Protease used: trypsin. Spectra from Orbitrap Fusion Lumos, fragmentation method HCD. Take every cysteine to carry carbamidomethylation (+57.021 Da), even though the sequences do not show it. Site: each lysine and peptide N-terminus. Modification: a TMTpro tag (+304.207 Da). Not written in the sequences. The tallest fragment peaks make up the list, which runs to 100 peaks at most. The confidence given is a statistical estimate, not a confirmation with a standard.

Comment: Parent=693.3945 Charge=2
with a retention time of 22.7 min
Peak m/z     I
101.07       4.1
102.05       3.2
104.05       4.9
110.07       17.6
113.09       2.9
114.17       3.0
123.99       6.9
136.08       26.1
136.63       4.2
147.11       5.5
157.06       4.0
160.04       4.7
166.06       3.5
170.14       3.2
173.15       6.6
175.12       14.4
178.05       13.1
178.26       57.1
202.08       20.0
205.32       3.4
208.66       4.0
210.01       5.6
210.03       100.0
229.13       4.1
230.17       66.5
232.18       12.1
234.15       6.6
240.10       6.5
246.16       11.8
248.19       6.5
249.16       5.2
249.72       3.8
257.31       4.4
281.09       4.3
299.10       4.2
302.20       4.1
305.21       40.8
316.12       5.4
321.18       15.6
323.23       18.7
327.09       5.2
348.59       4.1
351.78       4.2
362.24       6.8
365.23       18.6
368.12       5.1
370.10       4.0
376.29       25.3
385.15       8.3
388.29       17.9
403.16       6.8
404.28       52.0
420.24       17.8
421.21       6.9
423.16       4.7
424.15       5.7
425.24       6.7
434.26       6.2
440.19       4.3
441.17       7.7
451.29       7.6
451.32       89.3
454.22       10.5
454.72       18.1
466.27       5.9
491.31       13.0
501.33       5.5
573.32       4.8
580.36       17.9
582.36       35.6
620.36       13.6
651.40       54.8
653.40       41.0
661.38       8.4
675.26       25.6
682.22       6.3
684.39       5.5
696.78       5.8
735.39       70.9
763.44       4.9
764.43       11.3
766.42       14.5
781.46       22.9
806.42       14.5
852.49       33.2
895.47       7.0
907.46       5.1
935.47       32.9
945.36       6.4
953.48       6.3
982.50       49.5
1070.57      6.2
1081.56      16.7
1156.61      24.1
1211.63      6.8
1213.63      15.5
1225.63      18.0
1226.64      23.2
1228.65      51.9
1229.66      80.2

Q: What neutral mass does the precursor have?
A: From (m/z − 1.00728) × 2 we get 1384.774 Da.

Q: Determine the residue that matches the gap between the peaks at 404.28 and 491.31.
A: The difference is 87.03, which corresponds to serine (S), residue mass 87.03.

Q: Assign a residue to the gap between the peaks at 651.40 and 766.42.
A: Gap: 115.02 | Match: aspartate (D) | Residue mass: 115.03

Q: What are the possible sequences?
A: VSEDAEK
Chance of being right: 0.99
Lower-ranked matches: none

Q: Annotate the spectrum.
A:
m/z 451.32: y1
m/z 580.36: y2
m/z 651.40: y3
m/z 766.42: y4
m/z 895.47: y5
m/z 982.50: y6
m/z 404.28: b1
m/z 491.31: b2
m/z 620.36: b3
m/z 735.39: b4
m/z 806.42: b5
m/z 935.47: b6
m/z 376.29: a1
m/z 684.39: precursor-H2O 2+
m/z 102.05: Imm-E
m/z 305.21: tag ion

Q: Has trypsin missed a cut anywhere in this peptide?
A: No, none.

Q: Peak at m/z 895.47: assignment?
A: The ion y5 gives the peak at m/z 895.47; it corresponds to the last 5 residues (EDAEK), charge 1+.